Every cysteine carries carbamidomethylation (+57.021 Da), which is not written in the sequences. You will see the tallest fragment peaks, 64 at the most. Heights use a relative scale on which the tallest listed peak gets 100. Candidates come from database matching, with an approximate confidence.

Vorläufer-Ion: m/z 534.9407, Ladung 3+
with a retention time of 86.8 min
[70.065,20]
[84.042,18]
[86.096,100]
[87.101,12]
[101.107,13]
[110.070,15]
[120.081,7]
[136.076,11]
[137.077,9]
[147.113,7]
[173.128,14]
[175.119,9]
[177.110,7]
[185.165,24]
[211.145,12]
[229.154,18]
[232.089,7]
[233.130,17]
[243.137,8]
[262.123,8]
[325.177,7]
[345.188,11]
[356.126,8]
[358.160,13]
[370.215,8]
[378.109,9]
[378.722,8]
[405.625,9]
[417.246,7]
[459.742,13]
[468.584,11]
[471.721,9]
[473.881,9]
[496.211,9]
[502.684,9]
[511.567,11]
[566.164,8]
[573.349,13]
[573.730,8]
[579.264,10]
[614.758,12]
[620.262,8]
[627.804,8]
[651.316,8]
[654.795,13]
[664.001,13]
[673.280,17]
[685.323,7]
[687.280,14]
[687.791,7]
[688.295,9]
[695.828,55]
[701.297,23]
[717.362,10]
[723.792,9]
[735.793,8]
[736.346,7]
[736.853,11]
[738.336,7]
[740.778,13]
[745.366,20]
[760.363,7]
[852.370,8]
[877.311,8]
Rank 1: no peptide assigned
Precursor neutral mass: 1601.800 Da

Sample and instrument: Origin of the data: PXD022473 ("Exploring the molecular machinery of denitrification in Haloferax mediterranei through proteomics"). Sample source (organism): Haloferax mediterranei ATCC 33500. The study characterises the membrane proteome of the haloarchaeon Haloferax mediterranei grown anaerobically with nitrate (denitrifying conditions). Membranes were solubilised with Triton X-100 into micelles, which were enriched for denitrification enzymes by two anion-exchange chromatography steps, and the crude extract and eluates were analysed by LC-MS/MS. Recorded for this sample: strain: R-4 (ATCC 33500); material: membrane fraction (detergent micelles); genotype: wild type; treatment: anaerobic with 50 mM nitrate (denitrifying); time: 6 days anaerobic incubation; medium: 20% salt water with 0.5% yeast extract; extract: Triton X-100 solubilised membrane proteins; method: reversed-phase peptide LC, positive ESI QTOF, Auto MS/MS. The protease used was trypsin. Peptides were fragmented with CID.